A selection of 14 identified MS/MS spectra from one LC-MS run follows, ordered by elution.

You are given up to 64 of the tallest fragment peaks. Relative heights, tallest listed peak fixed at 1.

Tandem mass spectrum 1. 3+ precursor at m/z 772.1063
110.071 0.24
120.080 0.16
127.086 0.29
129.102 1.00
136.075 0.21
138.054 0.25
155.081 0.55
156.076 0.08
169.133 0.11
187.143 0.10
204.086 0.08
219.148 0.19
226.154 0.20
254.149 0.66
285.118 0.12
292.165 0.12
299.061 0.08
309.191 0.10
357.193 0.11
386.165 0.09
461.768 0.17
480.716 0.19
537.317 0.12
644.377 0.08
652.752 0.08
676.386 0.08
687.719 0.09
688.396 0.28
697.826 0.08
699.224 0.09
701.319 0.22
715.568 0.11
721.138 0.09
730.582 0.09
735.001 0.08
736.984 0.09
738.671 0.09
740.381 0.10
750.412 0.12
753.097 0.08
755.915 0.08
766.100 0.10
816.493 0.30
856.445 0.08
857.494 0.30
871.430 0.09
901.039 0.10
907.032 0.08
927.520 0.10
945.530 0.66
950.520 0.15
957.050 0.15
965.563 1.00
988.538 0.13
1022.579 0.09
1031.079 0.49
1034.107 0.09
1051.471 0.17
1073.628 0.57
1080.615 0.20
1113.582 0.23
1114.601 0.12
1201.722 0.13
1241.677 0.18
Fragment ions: 688.40 (y(6)), 816.49 (y(7)), 945.53 (y(8)), 1073.63 (y(9)), 537.32 (y(9)++), 1201.72 (y(10)), 965.56 (y(16)++), 1031.08 (y(17)++), 687.72 (y(17)+++), 1080.62 (y(18)++), 753.10 (y(19)+++), 155.08 (b(2)), 254.15 (b(3)), 950.52 (b(9)), 1113.58 (b(10)), 1241.68 (b(11)), 927.52 (b(16)++), 957.05 (y(16)-NH3++), 676.39 (b(12)-H2O++), 127.09 (a(2)), 226.15 (a(3)), 766.10 (precursor-H2O+++), 292.17 (int. YK), 136.08 (imm(Y))
Proposed peptides:
1) GPVMPVRNVYKKEKARVITE (confidence 0.99)
PTMs: none | Theoretical neutral mass: 2313.2991 Da | Bond coverage: 11 of 19 | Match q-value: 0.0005

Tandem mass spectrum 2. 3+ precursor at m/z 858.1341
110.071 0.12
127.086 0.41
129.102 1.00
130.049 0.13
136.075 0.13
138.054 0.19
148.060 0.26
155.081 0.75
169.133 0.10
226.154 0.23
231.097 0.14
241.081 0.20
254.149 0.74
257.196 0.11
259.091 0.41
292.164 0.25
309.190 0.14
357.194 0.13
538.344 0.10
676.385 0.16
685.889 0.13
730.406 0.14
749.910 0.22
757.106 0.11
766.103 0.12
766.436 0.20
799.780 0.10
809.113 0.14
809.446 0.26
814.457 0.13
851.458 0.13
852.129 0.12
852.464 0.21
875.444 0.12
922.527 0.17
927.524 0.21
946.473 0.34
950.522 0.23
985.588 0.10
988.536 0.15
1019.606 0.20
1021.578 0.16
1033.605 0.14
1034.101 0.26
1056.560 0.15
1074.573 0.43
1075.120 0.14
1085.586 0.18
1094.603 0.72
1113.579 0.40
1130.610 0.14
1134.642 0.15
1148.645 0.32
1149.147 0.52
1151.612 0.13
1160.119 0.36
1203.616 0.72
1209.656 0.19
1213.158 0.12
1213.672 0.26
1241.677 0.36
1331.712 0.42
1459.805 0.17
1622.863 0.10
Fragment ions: 148.06 (y(1)), 875.44 (y(7)), 946.47 (y(8)), 1074.57 (y(9)), 1203.62 (y(10)), 1331.71 (y(11)), 1459.81 (y(12)), 730.41 (y(12)++), 1622.86 (y(13)), 1094.60 (y(18)++), 1160.12 (y(19)++), 1209.66 (y(20)++), 155.08 (b(2)), 254.15 (b(3)), 851.46 (b(8)), 950.52 (b(9)), 1113.58 (b(10)), 1241.68 (b(11)), 749.91 (b(13)++), 927.52 (b(16)++), 1033.61 (b(18)++), 1148.65 (b(20)++), 1213.16 (b(21)++), 130.05 (y(1)-H2O), 259.09 (y(2)-H2O), 1056.56 (y(9)-H2O), 1151.61 (y(19)-NH3++), 676.39 (b(12)-H2O++), 1075.12 (b(19)-H2O++), 127.09 (a(2)), 226.15 (a(3)), 922.53 (a(9)), 1085.59 (a(10)), 852.13 (precursor-H2O+++), 231.10 (int. TE), 257.20 (int. KK), 292.16 (int. YK), 136.08 (imm(Y)), 852.46 (precursor-H2O+++ isotope), 1034.10 (b(18)++ isotope), 1149.15 (b(20)++ isotope)
Proposed peptides:
1) GPVMPVRNVYKKEKARVITEEE (confidence 0.99)
PTMs: none | Theoretical neutral mass: 2571.3843 Da | Bond coverage: 15 of 21 | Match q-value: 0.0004

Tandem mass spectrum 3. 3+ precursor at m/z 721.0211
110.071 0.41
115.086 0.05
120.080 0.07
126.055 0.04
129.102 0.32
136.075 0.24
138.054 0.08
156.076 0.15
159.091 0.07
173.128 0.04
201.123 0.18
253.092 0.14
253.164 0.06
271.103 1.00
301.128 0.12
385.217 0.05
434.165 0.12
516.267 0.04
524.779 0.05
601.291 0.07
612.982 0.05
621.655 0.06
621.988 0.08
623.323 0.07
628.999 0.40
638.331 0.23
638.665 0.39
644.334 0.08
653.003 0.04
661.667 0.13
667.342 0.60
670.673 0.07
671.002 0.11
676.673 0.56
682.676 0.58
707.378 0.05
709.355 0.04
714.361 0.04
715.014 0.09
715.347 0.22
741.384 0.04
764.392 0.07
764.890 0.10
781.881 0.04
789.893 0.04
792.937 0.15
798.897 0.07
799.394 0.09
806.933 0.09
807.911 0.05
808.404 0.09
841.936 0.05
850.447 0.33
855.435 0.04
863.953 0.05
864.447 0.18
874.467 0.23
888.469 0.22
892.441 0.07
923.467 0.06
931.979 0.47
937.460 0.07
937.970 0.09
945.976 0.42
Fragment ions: 271.10 (y(2)), 434.17 (y(3)), 682.68 (y(16)+++), 385.22 (b(3)), 601.29 (b(5)), 892.44 (b(7)), 524.78 (b(8)++), 764.39 (b(12)++), 807.91 (b(13)++), 864.45 (b(14)++), 945.98 (b(15)++), 253.09 (y(2)-H2O), 516.27 (b(8)-NH3++), 798.90 (b(13)-H2O++), 799.39 (b(13)-NH3++), 855.44 (b(14)-H2O++), 937.46 (b(15)-NH3++), 201.12 (a(2)), 715.01 (precursor-H2O+++), 715.35 (precursor-NH3+++), 110.07 (imm(H)), 136.08 (imm(Y)), 764.89 (b(12)++ isotope)
Proposed peptides:
1) DIRSEYKRMYGKSLYHD (confidence 0.99)
PTMs: none | Theoretical neutral mass: 2160.0422 Da | Bond coverage: 9 of 16 | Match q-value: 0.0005

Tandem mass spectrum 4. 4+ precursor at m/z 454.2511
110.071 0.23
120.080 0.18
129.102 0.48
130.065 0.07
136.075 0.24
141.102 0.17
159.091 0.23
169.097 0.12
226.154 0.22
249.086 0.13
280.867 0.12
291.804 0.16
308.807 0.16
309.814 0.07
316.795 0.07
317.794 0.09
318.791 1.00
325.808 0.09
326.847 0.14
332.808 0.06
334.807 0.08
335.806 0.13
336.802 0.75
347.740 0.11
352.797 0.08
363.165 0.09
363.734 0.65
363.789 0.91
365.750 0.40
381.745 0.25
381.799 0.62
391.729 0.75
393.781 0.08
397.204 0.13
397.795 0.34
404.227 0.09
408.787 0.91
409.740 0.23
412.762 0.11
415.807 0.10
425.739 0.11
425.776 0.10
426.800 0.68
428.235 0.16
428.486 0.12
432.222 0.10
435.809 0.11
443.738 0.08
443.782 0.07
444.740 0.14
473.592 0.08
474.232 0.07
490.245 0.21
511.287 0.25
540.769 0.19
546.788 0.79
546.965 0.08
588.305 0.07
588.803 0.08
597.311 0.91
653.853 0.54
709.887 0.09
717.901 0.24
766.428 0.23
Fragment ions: 546.79 (y(8)++), 597.31 (y(9)++), 653.85 (y(10)++), 717.90 (y(11)++), 766.43 (y(12)++), 511.29 (y(12)+++), 425.74 (y(14)++++), 588.31 (y(9)-H2O++), 588.80 (y(9)-NH3++), 363.17 (b(4)-NH3), 136.08 (imm(Y)), 159.09 (imm(W))
Proposed peptides:
1) NPAPKITWYRNGQRL (confidence 0.90)
PTMs: none | Theoretical neutral mass: 1812.9747 Da | Bond coverage: 6 of 14 | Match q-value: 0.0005

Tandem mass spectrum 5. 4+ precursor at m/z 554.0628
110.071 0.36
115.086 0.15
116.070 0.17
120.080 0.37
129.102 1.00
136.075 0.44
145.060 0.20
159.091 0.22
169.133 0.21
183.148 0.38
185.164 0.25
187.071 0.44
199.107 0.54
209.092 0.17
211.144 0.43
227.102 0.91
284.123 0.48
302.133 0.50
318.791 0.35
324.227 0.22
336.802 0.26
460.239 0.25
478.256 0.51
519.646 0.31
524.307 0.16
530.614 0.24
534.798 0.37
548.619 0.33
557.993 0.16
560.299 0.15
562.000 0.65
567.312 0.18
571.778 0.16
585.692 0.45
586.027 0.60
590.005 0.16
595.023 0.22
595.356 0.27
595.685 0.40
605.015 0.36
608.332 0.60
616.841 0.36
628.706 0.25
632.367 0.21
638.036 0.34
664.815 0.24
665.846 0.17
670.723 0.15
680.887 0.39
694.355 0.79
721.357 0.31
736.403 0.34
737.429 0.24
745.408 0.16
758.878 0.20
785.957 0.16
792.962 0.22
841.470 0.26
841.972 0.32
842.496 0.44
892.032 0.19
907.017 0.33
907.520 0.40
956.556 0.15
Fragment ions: 302.13 (y(3)), 460.24 (b(8)++), 560.30 (b(10)++), 616.84 (b(11)++), 680.89 (b(12)++), 785.96 (b(14)++), 524.31 (b(14)+++), 842.50 (b(15)++), 562.00 (b(15)+++), 892.03 (b(16)++), 595.02 (b(16)+++), 956.56 (b(17)++), 638.04 (b(17)+++), 187.07 (y(2)-H2O), 284.12 (y(3)-H2O), 608.33 (b(11)-NH3++), 169.13 (a(2)), 324.23 (int. PLL), 110.07 (imm(H)), 595.36 (b(16)+++ isotope)
Proposed peptides:
1) VPEHGRKDTVIKPLLVEPEG (confidence 0.90)
PTMs: none | Theoretical neutral mass: 2212.2216 Da | Bond coverage: 8 of 19 | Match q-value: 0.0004

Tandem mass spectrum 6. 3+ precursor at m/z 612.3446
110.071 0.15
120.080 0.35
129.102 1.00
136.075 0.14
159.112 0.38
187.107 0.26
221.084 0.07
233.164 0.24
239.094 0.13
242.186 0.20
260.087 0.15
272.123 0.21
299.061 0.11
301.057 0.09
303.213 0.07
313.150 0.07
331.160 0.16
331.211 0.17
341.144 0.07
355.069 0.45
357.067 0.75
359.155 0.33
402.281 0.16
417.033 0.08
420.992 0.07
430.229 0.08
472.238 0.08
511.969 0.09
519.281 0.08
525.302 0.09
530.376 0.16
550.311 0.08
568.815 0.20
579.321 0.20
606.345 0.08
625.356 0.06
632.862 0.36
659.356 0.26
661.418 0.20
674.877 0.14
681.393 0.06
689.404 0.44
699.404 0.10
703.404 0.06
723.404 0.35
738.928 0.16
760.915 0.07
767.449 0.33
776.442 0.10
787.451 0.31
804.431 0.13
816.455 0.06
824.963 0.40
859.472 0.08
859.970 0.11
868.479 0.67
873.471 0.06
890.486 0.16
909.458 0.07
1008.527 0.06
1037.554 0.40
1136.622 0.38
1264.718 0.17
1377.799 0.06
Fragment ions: 303.21 (y(2)), 402.28 (y(3)), 530.38 (y(4)), 661.42 (y(5)), 331.21 (y(5)++), 776.44 (y(6)), 890.49 (y(7)), 1037.55 (y(8)), 519.28 (y(8)++), 1136.62 (y(9)), 568.82 (y(9)++), 1264.72 (y(10)), 632.86 (y(10)++), 1377.80 (y(11)), 689.40 (y(11)++), 767.45 (y(13)++), 511.97 (y(13)+++), 824.96 (y(14)++), 550.31 (y(14)+++), 868.48 (y(15)++), 579.32 (y(15)+++), 187.11 (b(2)), 359.16 (b(4)), 699.40 (b(7)), 129.10 (y(1)-H2O), 816.46 (y(14)-NH3++), 859.47 (y(15)-H2O++), 859.97 (y(15)-NH3++), 341.14 (b(4)-H2O), 681.39 (b(7)-H2O), 159.11 (a(2)), 331.16 (a(4)), 606.35 (precursor-H2O+++), 242.19 (int. IK), 260.09 (int. SDG), 272.12 (int. DGV), 120.08 (imm(F))
Proposed peptides:
1) VSDGVIKVFNDMKVRK (confidence 0.99)
PTMs: none | Theoretical neutral mass: 1834.0135 Da | Bond coverage: 14 of 15 | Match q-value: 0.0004

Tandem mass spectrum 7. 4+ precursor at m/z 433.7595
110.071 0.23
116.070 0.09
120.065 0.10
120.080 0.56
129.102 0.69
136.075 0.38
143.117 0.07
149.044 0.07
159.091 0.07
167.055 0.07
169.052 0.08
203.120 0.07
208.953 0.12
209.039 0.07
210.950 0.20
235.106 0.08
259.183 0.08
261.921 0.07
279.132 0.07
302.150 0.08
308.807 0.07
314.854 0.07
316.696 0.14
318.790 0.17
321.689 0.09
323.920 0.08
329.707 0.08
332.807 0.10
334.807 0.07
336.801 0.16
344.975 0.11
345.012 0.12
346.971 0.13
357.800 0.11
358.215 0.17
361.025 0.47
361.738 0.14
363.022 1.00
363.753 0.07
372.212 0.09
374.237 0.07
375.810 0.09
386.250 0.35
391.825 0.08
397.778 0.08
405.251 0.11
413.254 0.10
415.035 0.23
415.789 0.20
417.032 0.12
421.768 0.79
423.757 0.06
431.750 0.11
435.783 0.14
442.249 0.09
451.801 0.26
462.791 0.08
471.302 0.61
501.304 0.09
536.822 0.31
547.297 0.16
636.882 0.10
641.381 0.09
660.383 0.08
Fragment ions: 329.71 (y(6)++), 386.25 (y(7)++), 421.77 (y(8)++), 471.30 (y(9)++), 536.82 (y(10)++), 358.22 (y(10)+++), 547.30 (b(4)), 660.38 (b(5)), 442.25 (y(4)-NH3), 641.38 (y(6)-NH3), 413.25 (y(8)-NH3++), 462.79 (y(9)-NH3++), 321.69 (b(5)-H2O++), 235.11 (a(2)), 302.15 (int. MVA), 120.08 (imm(F))
Proposed peptides:
1) DFRKLMVALAKGRRA (confidence 0.90)
PTMs: none | Theoretical neutral mass: 1731.0090 Da | Bond coverage: 6 of 14 | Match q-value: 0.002

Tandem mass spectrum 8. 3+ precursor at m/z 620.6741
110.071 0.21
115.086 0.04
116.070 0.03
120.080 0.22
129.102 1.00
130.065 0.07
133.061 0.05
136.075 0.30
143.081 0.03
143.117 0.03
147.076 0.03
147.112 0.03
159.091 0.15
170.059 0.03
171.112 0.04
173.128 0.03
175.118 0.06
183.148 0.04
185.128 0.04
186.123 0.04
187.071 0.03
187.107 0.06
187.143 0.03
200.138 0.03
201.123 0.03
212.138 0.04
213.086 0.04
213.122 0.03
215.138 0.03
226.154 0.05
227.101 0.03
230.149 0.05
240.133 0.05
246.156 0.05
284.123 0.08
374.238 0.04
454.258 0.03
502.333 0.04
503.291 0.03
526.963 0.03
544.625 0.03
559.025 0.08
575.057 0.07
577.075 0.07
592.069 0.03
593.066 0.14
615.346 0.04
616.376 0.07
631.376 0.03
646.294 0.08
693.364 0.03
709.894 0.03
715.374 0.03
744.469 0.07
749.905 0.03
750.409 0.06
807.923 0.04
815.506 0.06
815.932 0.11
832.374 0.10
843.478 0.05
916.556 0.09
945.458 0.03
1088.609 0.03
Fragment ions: 133.06 (y(1)), 374.24 (y(3)), 502.33 (y(4)), 631.38 (y(5)), 1088.61 (y(10)), 709.89 (y(13)++), 815.93 (y(15)++), 230.15 (b(2)), 212.14 (b(2)-H2O), 213.12 (b(2)-NH3)
Proposed peptides:
1) KTPDAMKAAMALEKKLN (confidence 0.90)
PTMs: none | Theoretical neutral mass: 1859.0009 Da | Bond coverage: 7 of 16 | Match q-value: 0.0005

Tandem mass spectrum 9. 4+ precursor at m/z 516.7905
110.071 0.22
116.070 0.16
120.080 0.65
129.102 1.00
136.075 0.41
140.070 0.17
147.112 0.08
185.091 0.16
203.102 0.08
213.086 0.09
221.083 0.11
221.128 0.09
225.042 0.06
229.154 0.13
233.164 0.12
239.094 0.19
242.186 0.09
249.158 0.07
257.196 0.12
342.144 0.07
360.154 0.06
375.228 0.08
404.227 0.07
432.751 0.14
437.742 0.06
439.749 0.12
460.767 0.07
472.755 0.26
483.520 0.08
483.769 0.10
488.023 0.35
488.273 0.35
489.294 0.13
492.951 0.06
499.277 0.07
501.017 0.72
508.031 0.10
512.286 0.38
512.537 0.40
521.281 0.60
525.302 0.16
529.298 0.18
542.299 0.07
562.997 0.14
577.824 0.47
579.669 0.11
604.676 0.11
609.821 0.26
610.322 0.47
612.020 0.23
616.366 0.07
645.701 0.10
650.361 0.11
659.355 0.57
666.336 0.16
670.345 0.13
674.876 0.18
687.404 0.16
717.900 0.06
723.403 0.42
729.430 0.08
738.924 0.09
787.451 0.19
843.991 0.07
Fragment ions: 116.07 (y(1)), 375.23 (y(6)++), 439.75 (y(7)++), 521.28 (y(8)++), 577.82 (y(9)++), 659.36 (y(10)++), 723.40 (y(11)++), 787.45 (y(12)++), 525.30 (y(12)+++), 843.99 (y(13)++), 563.00 (y(13)+++), 612.02 (y(14)+++), 645.70 (y(15)+++), 604.68 (b(14)+++), 650.36 (b(15)+++), 213.09 (b(2)-H2O), 360.15 (b(3)-H2O), 729.43 (b(6)-H2O), 203.10 (a(2)), 512.29 (precursor-H2O++++), 512.54 (precursor-NH3++++), 242.19 (int. LK), 257.20 (int. KK), 110.07 (imm(H)), 120.08 (imm(F)), 136.08 (imm(Y))
Proposed peptides:
1) ETFLKKYLYEIARRHP (confidence 0.99)
PTMs: none | Theoretical neutral mass: 2063.1316 Da | Bond coverage: 12 of 15 | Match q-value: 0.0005

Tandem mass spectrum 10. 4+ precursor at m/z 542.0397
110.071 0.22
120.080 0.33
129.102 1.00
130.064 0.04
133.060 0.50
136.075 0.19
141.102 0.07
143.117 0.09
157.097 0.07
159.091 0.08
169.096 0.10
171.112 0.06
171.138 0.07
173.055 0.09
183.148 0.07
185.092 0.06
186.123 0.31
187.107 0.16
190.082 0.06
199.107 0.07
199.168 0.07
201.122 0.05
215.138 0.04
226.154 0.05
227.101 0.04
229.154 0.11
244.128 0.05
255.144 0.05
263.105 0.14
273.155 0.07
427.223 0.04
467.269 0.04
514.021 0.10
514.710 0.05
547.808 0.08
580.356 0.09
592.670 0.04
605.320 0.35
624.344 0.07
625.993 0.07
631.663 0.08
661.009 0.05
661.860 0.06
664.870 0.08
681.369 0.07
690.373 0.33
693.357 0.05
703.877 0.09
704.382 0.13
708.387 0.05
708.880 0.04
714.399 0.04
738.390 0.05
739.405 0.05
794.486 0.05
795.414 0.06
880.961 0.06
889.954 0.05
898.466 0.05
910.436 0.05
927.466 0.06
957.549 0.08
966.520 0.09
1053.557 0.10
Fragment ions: 133.06 (y(1)), 190.08 (y(2)), 693.36 (y(6)), 927.47 (y(8)), 898.47 (y(15)++), 631.66 (y(16)+++), 186.12 (b(2)), 273.16 (b(3)), 173.06 (y(2)-NH3), 910.44 (y(8)-NH3), 889.95 (y(15)-NH3++), 169.10 (b(2)-NH3), 255.14 (b(3)-H2O), 738.39 (int. PHKVFE), 110.07 (imm(H)), 120.08 (imm(F))
Proposed peptides:
1) GKSPEDLERLLPHKVFEGN (confidence 0.90)
PTMs: none | Theoretical neutral mass: 2164.1277 Da | Bond coverage: 7 of 18 | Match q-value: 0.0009

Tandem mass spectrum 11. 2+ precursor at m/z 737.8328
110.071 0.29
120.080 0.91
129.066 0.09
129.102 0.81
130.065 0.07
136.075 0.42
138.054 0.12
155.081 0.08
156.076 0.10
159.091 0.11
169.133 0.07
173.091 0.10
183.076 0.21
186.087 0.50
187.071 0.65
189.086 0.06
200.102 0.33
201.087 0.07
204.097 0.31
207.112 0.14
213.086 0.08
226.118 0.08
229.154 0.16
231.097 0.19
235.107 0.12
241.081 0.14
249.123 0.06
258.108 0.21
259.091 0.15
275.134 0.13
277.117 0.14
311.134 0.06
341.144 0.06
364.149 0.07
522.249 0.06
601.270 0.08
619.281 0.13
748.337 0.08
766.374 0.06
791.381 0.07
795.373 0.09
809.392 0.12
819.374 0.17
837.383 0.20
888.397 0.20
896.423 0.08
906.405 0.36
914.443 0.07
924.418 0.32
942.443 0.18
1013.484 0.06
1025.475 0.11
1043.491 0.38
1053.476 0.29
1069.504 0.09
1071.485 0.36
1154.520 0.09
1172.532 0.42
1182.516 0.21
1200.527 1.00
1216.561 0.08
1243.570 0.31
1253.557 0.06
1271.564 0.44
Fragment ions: 204.10 (y(2)), 275.13 (y(3)), 1069.50 (y(10)), 1216.56 (y(11)), 259.09 (b(2)), 619.28 (b(5)), 837.38 (b(7)), 924.42 (b(8)), 1071.49 (b(9)), 1200.53 (b(10)), 1271.56 (b(11)), 186.09 (y(2)-H2O), 187.07 (y(2)-NH3), 258.11 (y(3)-NH3), 241.08 (b(2)-H2O), 601.27 (b(5)-H2O), 748.34 (b(6)-H2O), 819.37 (b(7)-H2O), 906.41 (b(8)-H2O), 1053.48 (b(9)-H2O), 1182.52 (b(10)-H2O), 1253.56 (b(11)-H2O), 231.10 (a(2)), 809.39 (a(7)), 896.42 (a(8)), 1043.49 (a(9)), 1172.53 (a(10)), 1243.57 (a(11)), 173.09 (int. EA-CO), 183.08 (int. EA-H2O), 200.10 (int. AQ), 201.09 (int. EA), 207.11 (int. SF-CO), 235.11 (int. SF), 249.12 (int. EF-CO), 277.12 (int. EF), 364.15 (int. SFE), 120.08 (imm(F))
Proposed peptides:
1) EEFGRFASFEAQG (confidence 0.99)
PTMs: none | Theoretical neutral mass: 1473.6525 Da | Bond coverage: 8 of 12 | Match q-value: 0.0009

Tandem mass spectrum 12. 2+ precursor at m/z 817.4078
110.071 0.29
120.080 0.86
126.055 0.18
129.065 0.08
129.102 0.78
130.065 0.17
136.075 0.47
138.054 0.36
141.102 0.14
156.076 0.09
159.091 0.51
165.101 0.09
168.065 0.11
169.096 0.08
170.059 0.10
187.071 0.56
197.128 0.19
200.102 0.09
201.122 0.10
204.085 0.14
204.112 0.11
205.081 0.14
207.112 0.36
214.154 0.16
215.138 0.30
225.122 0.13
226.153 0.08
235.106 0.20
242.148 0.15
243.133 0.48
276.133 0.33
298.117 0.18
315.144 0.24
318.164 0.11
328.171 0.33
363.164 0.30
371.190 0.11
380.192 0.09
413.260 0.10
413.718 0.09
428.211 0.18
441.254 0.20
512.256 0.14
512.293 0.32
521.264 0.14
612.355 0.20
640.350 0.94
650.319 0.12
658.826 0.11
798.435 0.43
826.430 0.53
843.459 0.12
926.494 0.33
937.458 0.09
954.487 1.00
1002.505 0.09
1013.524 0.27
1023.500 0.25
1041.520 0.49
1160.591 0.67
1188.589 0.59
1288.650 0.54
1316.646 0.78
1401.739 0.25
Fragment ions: 205.08 (y(2)), 318.16 (y(3)), 328.17 (b(3)), 441.25 (b(4)), 512.29 (b(5)), 640.35 (b(6)), 826.43 (b(7)), 413.72 (b(7)++), 954.49 (b(8)), 1041.52 (b(9)), 521.26 (b(9)++), 1188.59 (b(10)), 1316.65 (b(11)), 658.83 (b(11)++), 187.07 (y(2)-H2O), 428.21 (y(4)-H2O), 937.46 (b(8)-NH3), 1023.50 (b(9)-H2O), 512.26 (b(9)-H2O++), 650.32 (b(11)-NH3++), 413.26 (a(4)), 612.36 (a(6)), 798.44 (a(7)), 926.49 (a(8)), 1013.52 (a(9)), 1160.59 (a(10)), 1288.65 (a(11)), 200.10 (int. AQ), 207.11 (int. SF-CO), 214.15 (int. QL-CO), 215.14 (int. LE-CO), 225.12 (int. LE-H2O), 235.11 (int. SF), 242.15 (int. QL), 243.13 (int. LE), 276.13 (int. FQ), 315.14 (int. QW), 363.16 (int. QSF), 371.19 (int. QLE), 120.08 (imm(F)), 159.09 (imm(W))
Proposed peptides:
1) GNRIAQWQSFQLEG (confidence 0.99)
PTMs: none | Theoretical neutral mass: 1632.8009 Da | Bond coverage: 10 of 13 | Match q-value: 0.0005

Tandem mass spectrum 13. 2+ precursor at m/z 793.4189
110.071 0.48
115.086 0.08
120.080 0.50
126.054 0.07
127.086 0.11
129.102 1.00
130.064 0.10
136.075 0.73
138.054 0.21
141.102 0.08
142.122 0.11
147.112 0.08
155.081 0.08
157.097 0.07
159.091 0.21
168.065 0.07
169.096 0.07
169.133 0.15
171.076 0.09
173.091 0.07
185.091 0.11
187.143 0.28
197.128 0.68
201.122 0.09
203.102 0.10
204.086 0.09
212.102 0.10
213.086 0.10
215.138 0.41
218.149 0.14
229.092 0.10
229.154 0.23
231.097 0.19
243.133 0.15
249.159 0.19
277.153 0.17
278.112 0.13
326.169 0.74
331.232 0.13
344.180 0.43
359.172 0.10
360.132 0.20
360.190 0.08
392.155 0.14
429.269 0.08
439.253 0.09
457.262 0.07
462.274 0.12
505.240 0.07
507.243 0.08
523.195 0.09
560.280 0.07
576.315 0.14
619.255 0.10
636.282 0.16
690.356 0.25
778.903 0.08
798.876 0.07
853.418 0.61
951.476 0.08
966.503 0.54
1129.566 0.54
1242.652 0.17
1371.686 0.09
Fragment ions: 147.11 (y(1)), 218.15 (y(2)), 331.23 (y(3)), 462.27 (y(4)), 576.32 (y(5)), 690.36 (y(6)), 853.42 (y(7)), 966.50 (y(8)), 1129.57 (y(9)), 1242.65 (y(10)), 1371.69 (y(11)), 215.14 (b(2)), 344.18 (b(3)), 457.26 (b(4)), 129.10 (y(1)-H2O), 201.12 (y(2)-NH3), 197.13 (b(2)-H2O), 326.17 (b(3)-H2O), 439.25 (b(4)-H2O), 187.14 (a(2)), 429.27 (a(4)), 203.10 (int. TE-CO), 213.09 (int. TE-H2O), 229.09 (int. NN), 231.10 (int. TE), 243.13 (int. EL), 249.16 (int. LY-CO), 277.15 (int. LY), 278.11 (int. YN), 359.17 (int. NMI), 360.13 (int. NNM), 392.16 (int. YNN), 505.24 (int. LYNN), 507.24 (int. TELY), 523.20 (int. YNNM), 136.08 (imm(Y))
Proposed peptides:
1) LTELYLYNNMIAK (confidence 0.99)
PTMs: none | Theoretical neutral mass: 1584.8222 Da | Bond coverage: 11 of 12 | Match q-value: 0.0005

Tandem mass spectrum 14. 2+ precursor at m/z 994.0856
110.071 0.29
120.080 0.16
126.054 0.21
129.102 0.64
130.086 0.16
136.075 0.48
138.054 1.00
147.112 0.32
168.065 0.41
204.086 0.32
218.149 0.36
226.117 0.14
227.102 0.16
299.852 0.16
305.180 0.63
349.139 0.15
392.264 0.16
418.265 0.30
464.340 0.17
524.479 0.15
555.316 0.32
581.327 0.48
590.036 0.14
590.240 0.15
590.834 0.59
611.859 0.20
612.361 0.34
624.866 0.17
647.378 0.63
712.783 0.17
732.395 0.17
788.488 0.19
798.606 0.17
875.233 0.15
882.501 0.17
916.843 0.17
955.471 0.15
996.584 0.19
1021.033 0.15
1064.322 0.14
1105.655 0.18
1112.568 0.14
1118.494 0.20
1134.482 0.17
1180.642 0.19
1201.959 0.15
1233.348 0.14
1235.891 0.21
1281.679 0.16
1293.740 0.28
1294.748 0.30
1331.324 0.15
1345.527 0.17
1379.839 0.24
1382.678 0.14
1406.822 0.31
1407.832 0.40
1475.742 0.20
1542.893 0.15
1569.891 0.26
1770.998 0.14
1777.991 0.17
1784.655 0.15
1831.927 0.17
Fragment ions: 147.11 (y(1)), 218.15 (y(2)), 305.18 (y(3)), 418.27 (y(4)), 581.33 (y(5)), 1105.66 (y(10)), 882.50 (b(8)), 611.86 (b(11)++), 1293.74 (b(12)), 647.38 (b(12)++), 1406.82 (b(13)), 1569.89 (b(14)), 129.10 (y(1)-H2O), 130.09 (y(1)-NH3), 136.08 (imm(Y)), 1294.75 (b(12) isotope), 1407.83 (b(13) isotope)
Proposed peptides:
1) LPSDTRLVLLNAIYLSAK (confidence 0.90)
PTMs: none | Theoretical neutral mass: 1986.1514 Da | Bond coverage: 8 of 17 | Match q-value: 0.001

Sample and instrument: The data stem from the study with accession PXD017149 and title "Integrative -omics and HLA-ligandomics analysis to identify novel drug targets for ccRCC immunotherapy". The biological material was derived from Homo sapiens. HLA ligandomics of clear cell renal cell carcinoma tumors, paired non-tumor kidney tissue and benign tissues was used to find tumor-exclusive HLA-presented peptides. These were intersected with ccRCC-enriched pathway genes from transcriptomics to propose immunotherapy targets. The peptides were measured without protease digestion. These are HCD spectra acquired on LTQ Orbitrap.